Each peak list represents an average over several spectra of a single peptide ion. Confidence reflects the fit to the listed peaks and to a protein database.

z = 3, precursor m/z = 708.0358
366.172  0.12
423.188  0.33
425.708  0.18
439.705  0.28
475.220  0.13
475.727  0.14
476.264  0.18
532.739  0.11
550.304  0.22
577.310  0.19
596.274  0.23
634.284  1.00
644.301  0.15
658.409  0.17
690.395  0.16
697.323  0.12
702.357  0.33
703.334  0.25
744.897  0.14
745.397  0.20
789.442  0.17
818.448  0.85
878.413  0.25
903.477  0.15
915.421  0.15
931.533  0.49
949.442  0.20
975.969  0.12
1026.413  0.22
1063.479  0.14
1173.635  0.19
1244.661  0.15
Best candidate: HEGVPNPFANQIQLTSLEK (confident)
Mods: none; Elemental formula: C94H148N26O30; Bond coverage: 11 of 18; Stretches of unproven order: H1-V4, P5-N6, S16-K19
Annotation: y4 476.26 | y5 577.31 | y6 690.40 | y7 818.45 | y8 931.53 | y10 1173.64 | y11 1244.66 | y13 2+ 744.90 | b4 423.19 | b6 634.28 | b7 2+ 366.17 | b8 878.41 | b8 2+ 439.71 | b9 949.44 | b9 2+ 475.22 | b10 1063.48 | b11 2+ 596.27 | b12-NH3 2+ 644.30 | prec-NH3 3+ 702.36 | b9 2+ isotope 475.73 | y13 2+ isotope 745.40

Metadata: Organism(s): Zea mays. Acquired with CID fragmentation.